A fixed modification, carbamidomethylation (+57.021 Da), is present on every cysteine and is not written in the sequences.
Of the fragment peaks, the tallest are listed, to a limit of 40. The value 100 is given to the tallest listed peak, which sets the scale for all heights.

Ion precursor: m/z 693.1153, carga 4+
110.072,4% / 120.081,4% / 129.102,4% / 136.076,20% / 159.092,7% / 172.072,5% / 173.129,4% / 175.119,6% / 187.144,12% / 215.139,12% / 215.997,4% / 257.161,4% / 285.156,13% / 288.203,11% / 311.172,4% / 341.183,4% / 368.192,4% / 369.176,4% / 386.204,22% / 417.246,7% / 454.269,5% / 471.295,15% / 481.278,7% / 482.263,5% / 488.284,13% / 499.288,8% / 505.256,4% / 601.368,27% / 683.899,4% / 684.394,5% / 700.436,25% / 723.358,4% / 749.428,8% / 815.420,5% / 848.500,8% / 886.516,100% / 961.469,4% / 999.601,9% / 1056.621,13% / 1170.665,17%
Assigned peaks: 110.072 is imm H; 120.081 is imm F; 136.076 is imm Y; 159.092 is imm W; 175.119 is y1+; 505.256 is y5+; 723.358 is y13++; 749.428 is b7+; 815.420 is y15++; 848.500 is b8+; 961.469 is y17++
Hits: {"RPEGVPLVYEALSWQHGVFVGAAMR": 0.90}
Theoretical neutral mass: 2768.4221 Da
Share of listed intensity explained: 17%
Bonds covered: 6 of 24
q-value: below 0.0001
Protein match: Phosphoenolpyruvate carboxykinase, cytosolic [GTP] (Pck1, Q9Z2V4)
Residues: 437-461
Measured neutral mass: 2768.432 Da
Stretches of unproven order: R1-L7, Y9-E10, A11-L12, S13-V20, G21-M24
Likely co-fragmented peptide: LTNGIWVLAELR [z=2] - 215.139 is b2+; 288.203 is y2+; 386.204 is b4+; 417.246 is y3+; 488.284 is y4+; 499.288 is b5+; 601.368 is y5+; 700.436 is y6+; 886.516 is y7+; 999.601 is y8+; 1056.621 is y9+; 1170.665 is y10+

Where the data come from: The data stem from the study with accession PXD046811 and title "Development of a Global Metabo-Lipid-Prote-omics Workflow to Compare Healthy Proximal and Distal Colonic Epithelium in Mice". Taxonomy: Mus musculus. Sample conditions: genotype: wild type; health: healthy. Protease for the digest: trypsin. Which instrument and fragmentation? Q Exactive HF-X and HCD.